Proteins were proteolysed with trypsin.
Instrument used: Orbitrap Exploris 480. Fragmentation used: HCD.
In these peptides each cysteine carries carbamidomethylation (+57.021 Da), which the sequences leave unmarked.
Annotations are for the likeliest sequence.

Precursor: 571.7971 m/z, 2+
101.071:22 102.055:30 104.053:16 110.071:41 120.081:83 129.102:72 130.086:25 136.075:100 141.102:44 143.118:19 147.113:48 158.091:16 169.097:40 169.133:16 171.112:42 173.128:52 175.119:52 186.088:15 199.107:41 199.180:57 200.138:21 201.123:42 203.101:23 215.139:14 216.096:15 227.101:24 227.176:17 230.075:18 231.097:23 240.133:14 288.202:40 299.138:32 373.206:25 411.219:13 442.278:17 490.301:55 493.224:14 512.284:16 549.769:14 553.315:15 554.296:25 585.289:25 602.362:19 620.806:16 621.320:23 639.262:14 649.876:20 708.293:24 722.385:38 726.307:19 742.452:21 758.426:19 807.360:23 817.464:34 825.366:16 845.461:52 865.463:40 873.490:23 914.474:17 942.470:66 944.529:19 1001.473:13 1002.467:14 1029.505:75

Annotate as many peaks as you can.
147.11 y1, 490.30 y4, 722.39 y6, 942.47 y8, 1029.51 y9, 201.12 b2, 129.10 y1-H2O, 130.09 y1-NH3, 240.13 b3-H2O, 173.13 a2, 104.05 Imm-M, 120.08 Imm-F, 136.08 Imm-Y

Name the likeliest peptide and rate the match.
ISGYTMPFVK
Posterior probability: 0.99
Other candidates: nothing close

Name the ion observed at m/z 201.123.
That peak, m/z 201.123, is b2: the first 2 residues (IS), charge 1+.

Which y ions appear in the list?
y1, y4, y6, y8 and y9.

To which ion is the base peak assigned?
m/z 136.075 is assigned as Imm-Y, that is, the immonium ion of tyrosine.